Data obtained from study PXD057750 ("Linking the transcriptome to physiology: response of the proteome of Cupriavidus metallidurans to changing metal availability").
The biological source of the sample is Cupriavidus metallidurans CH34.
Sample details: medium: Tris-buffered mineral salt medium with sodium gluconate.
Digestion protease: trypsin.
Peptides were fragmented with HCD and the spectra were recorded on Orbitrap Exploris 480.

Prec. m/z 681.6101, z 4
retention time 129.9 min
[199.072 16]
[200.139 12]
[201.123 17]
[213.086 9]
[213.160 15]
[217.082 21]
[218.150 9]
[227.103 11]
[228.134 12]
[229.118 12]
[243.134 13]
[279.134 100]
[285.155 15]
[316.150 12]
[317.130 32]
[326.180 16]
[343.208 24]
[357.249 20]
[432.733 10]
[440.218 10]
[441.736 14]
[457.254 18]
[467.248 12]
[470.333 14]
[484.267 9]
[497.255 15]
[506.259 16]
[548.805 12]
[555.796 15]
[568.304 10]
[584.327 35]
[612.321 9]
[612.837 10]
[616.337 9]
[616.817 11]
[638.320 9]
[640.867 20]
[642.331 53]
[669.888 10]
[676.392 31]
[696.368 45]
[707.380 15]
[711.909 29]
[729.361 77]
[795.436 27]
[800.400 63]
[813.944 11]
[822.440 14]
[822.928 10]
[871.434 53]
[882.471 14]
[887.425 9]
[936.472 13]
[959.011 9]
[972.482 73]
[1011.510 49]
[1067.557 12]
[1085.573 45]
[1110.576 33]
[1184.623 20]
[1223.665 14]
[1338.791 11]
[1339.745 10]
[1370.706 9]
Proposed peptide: AGVKPDQVSEVIMGQVLTAASGQNPAR (prob. 0.99)
Modifications: none
Elemental formula: C115H195N35O39S
Calculated mass: 2722.4072 Da
Error: +1.5 ppm
Intensity explained: 65%
Taxon: Cupriavidus metallidurans
Measured neutral mass: 2722.411 Da
Order not fixed by the main ion series: A1-V3, K4-D6, M13-Q15, G22-Q23, P25-R27
Annotation:
internal-SE-18 199.07
a_3 200.14
internal-EV-28 201.12
internal-PD 213.09
internal-VI 213.16
internal-SE 217.08
b_3 228.13
internal-EV 229.12
internal-GQV 285.16
internal-VSE 316.15
internal-MGQ 317.13
y_3-17 326.18
y_3 343.21
b_9-18^2 432.73
y_4-17 440.22
b_9^2 441.74
y_4 457.25
b_10-18^2 497.26
b_10^2 506.26
b_11^2 555.80
b_6 568.30
y_6 642.33
b_7 696.37
y_7 729.36
b_8 795.44
y_8 800.40
y_9 871.43
b_9 882.47
y_10 972.48
b_10 1011.51
y_11-18 1067.56
y_11 1085.57
b_11 1110.58
y_12 1184.62
b_12 1223.67